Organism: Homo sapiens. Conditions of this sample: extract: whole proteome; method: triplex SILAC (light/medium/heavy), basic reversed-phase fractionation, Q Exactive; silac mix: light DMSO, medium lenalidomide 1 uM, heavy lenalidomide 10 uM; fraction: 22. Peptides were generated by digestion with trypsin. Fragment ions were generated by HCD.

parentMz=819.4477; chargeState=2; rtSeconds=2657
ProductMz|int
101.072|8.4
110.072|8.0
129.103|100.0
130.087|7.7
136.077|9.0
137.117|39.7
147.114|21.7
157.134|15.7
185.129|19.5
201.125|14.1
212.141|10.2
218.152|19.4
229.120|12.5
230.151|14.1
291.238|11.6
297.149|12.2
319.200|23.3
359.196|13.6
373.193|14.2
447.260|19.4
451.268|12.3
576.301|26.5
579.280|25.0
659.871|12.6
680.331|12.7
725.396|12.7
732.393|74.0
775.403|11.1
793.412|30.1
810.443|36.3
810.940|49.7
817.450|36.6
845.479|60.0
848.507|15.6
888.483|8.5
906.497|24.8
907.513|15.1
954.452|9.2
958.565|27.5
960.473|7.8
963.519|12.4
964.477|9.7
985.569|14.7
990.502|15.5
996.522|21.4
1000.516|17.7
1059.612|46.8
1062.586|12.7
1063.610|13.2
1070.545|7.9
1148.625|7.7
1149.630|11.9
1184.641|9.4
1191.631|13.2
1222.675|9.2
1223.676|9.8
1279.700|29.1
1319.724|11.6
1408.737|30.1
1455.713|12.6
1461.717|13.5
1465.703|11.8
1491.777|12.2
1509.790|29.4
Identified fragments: immonium Q (101.072), y1-18 (129.103), y1-17 (130.087), immonium Y (136.077), y1 (147.114), y2-17 (201.125), b2-18 (212.141), y2 (218.152), int VE (229.120), b2 (230.151), y3 (319.200), b3 (359.196), y4 (447.260), y5 (576.301), b5 (579.280), b6 (680.331), y7 (732.393), b7-18 (775.403), b7 (793.412), precursor-18(2+) (810.443), precursor-17(2+) (810.940), y8 (845.479), b8-18 (888.483), b8 (906.497), y9 (958.565), b9 (963.519), y10 (1059.612), b10 (1062.586), b11 (1191.631), y11 (1222.675), y11 iso1 (1223.676), y12 (1279.700), y13 (1408.737), b14 (1491.777), y14 (1509.790)
Proposed peptides:
1) KTEGYTIIGVEQTAK, 99%
Precursor mass error: +8.3 ppm; Cleavages seen: 14 of 14; From protein: tRNA (guanosine(18)-2'-O)-methyltransferase TARBP1 (TARBP1, Q13395); Residues: 1534-1548; Organism: Homo sapiens; Measured neutral mass: 1636.881 Da; Stretches of unproven order: none